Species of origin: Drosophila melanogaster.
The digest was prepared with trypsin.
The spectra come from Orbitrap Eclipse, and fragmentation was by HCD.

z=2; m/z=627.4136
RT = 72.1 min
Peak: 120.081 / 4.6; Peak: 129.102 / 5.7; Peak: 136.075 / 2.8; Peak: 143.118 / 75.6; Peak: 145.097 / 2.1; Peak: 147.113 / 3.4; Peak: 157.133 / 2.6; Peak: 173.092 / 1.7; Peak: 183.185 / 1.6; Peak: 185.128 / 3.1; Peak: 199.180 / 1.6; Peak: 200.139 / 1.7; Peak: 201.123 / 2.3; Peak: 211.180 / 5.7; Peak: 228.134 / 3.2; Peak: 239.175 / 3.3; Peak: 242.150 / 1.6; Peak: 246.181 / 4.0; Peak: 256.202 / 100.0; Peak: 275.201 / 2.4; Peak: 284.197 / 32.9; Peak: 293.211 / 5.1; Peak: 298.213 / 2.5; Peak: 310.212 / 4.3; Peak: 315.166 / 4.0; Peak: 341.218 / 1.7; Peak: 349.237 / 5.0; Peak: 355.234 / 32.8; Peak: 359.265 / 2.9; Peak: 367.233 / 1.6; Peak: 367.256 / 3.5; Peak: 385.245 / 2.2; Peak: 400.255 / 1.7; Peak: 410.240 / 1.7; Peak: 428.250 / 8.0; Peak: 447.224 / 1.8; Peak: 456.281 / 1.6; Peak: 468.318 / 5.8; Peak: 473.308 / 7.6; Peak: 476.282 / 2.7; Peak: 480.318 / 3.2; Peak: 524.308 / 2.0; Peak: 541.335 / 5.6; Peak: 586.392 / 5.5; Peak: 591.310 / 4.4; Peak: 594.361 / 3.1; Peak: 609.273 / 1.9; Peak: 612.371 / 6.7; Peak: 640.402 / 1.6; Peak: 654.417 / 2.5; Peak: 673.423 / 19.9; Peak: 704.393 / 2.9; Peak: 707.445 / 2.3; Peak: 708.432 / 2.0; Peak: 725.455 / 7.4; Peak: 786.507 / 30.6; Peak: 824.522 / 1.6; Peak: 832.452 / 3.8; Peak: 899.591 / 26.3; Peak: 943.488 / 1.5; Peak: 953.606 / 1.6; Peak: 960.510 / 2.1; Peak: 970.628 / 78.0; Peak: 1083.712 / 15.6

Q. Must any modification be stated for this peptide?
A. Yes, the following: carbamidomethylation on the N-terminus.

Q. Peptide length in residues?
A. 11 residues long.

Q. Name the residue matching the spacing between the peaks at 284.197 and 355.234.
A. The gap is 71.037, which matches alanine (A), residue mass 71.037.

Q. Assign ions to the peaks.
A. 147.113 (y1 +K); 246.181 (y2 +V); 359.265 (y3 +I); 473.308 (y4 +N); 586.392 (y5 +L); 673.423 (y6 +S); 786.507 (y7 +L); 899.591 (y8 +I); 970.628 (y9 +A); 1083.712 (y10 +L); 284.197 (b2 +(+57.02)-LL); 355.234 (b3 +A); 468.318 (b4 +I); 129.102 (y1-H2O); 456.281 (y4-NH3); 385.245 (y7-NH3^2+); 953.606 (y9-NH3); 143.118 (a1); 256.202 (a2); 157.133 (int LA-CO); 185.128 (int LA); 200.139 (int LN-CO); 201.123 (int LS); 228.134 (int LN); 298.213 (int LAI); 315.166 (int SLN); 341.218 (int LNI); 428.250 (int LSLN)

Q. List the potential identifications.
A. (+57.02)-LLAILSLNIVK
Probability correct: 85%
Close rivals: none

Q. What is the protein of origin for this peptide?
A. Apolipophorins (apolpp, Q9V496), residues 386 to 396 (not unique: other genes encoding it, 1).